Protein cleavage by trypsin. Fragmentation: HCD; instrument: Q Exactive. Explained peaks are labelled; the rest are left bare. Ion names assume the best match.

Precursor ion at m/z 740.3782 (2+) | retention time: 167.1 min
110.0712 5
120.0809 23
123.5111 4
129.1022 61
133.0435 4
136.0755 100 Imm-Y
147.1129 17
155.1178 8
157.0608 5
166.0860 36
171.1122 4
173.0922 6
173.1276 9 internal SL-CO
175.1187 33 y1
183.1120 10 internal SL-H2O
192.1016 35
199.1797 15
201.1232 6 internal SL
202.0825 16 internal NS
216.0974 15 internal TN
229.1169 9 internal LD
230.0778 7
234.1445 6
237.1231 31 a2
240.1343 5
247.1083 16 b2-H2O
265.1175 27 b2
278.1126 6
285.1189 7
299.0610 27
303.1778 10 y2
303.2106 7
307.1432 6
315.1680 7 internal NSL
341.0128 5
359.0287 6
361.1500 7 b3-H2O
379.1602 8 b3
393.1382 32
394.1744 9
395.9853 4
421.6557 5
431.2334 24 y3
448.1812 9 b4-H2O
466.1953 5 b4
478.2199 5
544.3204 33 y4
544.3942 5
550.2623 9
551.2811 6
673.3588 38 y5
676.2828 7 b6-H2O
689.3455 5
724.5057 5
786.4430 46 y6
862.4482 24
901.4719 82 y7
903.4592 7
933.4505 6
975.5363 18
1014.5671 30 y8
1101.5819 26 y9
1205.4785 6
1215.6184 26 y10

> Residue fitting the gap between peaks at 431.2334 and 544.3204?
Observed difference: 113.0870. Matching residue: leucine or isoleucine (L/I). Residue mass: 113.0841.

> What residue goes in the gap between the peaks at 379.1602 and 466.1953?
The gap equals 87.0351 and corresponds to serine (S), which has a residue mass of 87.0320.

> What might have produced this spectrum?
  YTNSLDLELQQR: 0.99

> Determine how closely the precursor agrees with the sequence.
Using the theoretical m/z of 740.3755, one obtains an error of +3.6 ppm.

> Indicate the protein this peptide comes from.
AP-1 complex subunit gamma (TRIADDRAFT_50819, B3S7H4, Trichoplax adhaerens), residues 550 to 561.

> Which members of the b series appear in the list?
b2, b3 and b4.

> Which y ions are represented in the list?
y1, y2, y3, y4, y5, y6, y7, y8, y9 and y10.